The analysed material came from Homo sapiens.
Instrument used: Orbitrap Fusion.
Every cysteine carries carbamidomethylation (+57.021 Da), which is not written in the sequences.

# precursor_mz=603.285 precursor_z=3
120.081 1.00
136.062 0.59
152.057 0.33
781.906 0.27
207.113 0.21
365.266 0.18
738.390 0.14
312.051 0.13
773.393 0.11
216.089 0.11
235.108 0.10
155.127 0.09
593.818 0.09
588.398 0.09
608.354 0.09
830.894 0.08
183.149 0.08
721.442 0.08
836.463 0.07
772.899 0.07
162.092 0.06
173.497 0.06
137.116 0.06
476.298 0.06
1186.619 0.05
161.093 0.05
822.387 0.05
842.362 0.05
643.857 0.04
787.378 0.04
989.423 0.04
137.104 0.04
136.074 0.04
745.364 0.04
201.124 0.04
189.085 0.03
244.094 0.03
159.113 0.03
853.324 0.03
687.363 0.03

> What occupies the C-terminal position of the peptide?
Lysine, i.e. K.

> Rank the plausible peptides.
FSFR[+10.0083]S[+79.9663]QEDLNEPIK[+8.0142]
Conf.: confident, 99%
Next best: none in contention

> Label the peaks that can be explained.
120.081 F immonium, 137.116 y1-H2O, 155.127 y1, 207.113 a2, 235.108 b2, 244.094 int(NE), 365.266 y3, 476.298 y4-H2O, 608.354 y5, 721.442 y6, 738.390 y12-H3PO4^2, 745.364 b6-H3PO4, 781.906 y13-H3PO4^2, 787.378 y12^2, 822.387 y13-NH3^2, 830.894 y13^2, 836.463 y7

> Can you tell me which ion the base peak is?
It is F immonium at m/z 120.081: the immonium ion of phenylalanine.

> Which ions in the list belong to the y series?
y1, y3, y5, y6, y7, y12 and y13.